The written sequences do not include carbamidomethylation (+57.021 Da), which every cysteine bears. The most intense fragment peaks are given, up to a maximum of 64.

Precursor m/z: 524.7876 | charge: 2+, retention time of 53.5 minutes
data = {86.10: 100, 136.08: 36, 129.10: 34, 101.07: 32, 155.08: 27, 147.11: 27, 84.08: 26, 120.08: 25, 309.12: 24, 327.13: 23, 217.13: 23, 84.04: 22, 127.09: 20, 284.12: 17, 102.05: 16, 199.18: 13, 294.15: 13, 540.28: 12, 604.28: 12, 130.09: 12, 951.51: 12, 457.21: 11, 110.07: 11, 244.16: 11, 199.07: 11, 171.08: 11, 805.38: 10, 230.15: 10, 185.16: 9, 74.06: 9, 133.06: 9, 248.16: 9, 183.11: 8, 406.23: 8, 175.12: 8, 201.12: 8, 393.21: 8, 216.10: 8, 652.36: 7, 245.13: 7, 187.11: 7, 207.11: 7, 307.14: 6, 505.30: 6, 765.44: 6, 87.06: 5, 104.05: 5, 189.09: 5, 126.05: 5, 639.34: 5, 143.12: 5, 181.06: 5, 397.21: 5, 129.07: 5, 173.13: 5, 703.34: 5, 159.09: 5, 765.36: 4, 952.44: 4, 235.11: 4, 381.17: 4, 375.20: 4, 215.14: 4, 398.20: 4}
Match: PGELFVGTTK, 99%
Mods: none | Theoretical neutral mass: 1047.5601 Da | Precursor mass error: +0.6 ppm | Bonds covered: 8 of 9 | From protein: EMAP like 2 (EML2, A0A671WED7) | Position in protein: 498-507 | Residues the ladder does not order: G7-T8
Ion assignments:
74.06,immonium T
84.04,immonium E-H2O
84.08,immonium K-NH3
86.10,immonium L/I
102.05,immonium E
120.08,immonium F
127.09,a2
129.10,y1-H2O
130.09,y1-NH3
147.11,y1
155.08,b2
230.15,y2-H2O
248.16,y2
284.12,b3
397.21,b4
406.23,y4
505.30,y5
652.36,y6
765.44,y7
951.51,y9

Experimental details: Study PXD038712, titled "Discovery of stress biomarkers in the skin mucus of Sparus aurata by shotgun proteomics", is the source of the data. The sample analysed here came from Sparus aurata. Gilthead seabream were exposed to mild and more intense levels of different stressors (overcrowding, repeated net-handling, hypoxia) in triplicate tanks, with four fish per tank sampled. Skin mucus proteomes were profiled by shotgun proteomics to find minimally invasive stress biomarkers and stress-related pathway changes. Sample conditions: material: skin mucus; treatment: hypoxia. Protease for the digest: trypsin. Analysis was carried out on Q Exactive.